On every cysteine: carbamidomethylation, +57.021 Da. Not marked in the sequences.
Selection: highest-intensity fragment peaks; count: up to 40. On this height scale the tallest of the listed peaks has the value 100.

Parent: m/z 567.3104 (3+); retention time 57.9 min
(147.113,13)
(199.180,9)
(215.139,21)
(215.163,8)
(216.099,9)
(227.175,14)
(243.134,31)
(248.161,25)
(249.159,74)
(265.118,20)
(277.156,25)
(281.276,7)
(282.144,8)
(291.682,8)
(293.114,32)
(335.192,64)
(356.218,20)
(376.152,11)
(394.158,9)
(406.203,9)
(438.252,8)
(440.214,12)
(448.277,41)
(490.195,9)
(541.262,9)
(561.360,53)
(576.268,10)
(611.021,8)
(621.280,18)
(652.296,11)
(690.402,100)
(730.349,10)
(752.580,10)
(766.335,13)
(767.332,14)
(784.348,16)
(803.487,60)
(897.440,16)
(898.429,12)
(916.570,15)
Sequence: YIYETNILELLSTK (prob. 0.99)
Elemental formula: C79H126N16O25
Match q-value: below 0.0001
Protein match: Exportin-1 (CRM1, P30822)
Protein positions: 228-241
Neutral mass: 1698.909 Da
Stretches of unproven order: Y1-I2, E4-N6
Ions assigned: 147.11 -> y1 | 199.18 -> internal IL-CO | 215.14 -> internal LE-CO | 216.10 -> internal TN | 227.18 -> internal IL | 243.13 -> internal LE | 248.16 -> y2 | 249.16 -> a2 | 265.12 -> internal YE-CO | 277.16 -> b2 | 293.11 -> internal YE | 335.19 -> y3 | 356.22 -> internal ILE | 376.15 -> internal YET-H2O | 394.16 -> internal YET | 440.21 -> b3 | 448.28 -> y4 | 561.36 -> y5 | 652.30 -> b5-H2O | 690.40 -> y6 | 766.34 -> b6-H2O | 767.33 -> b6-NH3 | 784.35 -> b6 | 803.49 -> y7 | 897.44 -> b7 | 916.57 -> y8

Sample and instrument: Organism of origin: Saccharomyces cerevisiae. The study asks when and how the nonsense-mediated mRNA decay factors Upf1, Upf2 and Upf3 associate with ribosomes in yeast. FLAG-tagged wild-type and mutant Upf proteins were immunopurified with their bound ribosomes, and the input and immunopurified ribosome fractions were analysed by mass spectrometry. Biological triplicates of each strain were measured in technical triplicate. Sample details: method: Orbitrap Fusion Lumos, C-terminal FLAG tag dataset. The protease here was trypsin.